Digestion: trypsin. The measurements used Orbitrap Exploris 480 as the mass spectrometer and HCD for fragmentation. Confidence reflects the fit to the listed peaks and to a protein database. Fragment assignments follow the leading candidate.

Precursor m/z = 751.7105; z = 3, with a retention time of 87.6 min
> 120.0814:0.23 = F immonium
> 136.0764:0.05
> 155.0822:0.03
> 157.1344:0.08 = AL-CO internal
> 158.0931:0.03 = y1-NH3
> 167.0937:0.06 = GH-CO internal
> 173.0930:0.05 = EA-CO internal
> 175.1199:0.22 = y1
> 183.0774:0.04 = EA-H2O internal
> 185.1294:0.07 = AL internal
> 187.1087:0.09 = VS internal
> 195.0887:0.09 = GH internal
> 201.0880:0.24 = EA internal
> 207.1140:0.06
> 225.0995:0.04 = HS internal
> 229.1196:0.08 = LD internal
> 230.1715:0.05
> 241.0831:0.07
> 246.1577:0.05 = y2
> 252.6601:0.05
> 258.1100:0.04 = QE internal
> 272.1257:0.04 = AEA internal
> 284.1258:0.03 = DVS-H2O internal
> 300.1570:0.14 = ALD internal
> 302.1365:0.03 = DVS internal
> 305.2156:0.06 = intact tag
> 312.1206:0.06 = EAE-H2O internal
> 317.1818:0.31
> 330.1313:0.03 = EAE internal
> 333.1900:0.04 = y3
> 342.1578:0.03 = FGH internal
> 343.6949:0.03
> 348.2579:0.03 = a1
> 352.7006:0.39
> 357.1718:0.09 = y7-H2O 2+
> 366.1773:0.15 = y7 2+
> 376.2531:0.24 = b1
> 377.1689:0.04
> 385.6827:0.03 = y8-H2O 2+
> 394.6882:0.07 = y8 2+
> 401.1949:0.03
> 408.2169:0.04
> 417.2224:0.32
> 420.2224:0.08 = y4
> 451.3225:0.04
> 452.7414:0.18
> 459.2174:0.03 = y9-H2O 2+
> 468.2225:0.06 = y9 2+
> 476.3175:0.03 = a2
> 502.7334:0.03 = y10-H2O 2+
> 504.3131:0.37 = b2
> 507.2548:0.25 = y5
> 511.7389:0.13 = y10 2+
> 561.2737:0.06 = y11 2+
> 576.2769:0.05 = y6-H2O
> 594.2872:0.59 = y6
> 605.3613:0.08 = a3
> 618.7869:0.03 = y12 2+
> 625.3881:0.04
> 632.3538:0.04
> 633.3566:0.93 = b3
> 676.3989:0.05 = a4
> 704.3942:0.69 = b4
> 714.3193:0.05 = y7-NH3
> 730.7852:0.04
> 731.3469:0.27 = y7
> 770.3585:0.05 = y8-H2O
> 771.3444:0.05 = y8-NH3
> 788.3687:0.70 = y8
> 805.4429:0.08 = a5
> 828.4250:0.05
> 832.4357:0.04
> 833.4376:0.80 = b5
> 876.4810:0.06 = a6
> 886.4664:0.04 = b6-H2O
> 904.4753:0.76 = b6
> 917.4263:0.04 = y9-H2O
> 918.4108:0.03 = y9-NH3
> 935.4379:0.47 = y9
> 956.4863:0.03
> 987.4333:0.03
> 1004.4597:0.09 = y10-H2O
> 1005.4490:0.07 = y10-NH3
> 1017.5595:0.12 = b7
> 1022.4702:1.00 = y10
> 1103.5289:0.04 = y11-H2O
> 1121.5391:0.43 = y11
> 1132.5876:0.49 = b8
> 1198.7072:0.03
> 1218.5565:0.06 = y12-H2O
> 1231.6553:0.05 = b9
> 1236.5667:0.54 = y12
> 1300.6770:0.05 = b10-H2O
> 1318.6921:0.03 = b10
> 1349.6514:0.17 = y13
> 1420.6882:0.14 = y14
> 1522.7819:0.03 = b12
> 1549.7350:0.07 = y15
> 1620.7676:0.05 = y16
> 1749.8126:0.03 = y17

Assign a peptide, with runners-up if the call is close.
(tmtpro)-AQEAEALDVSFGHSSSSAR
P(correct): 0.99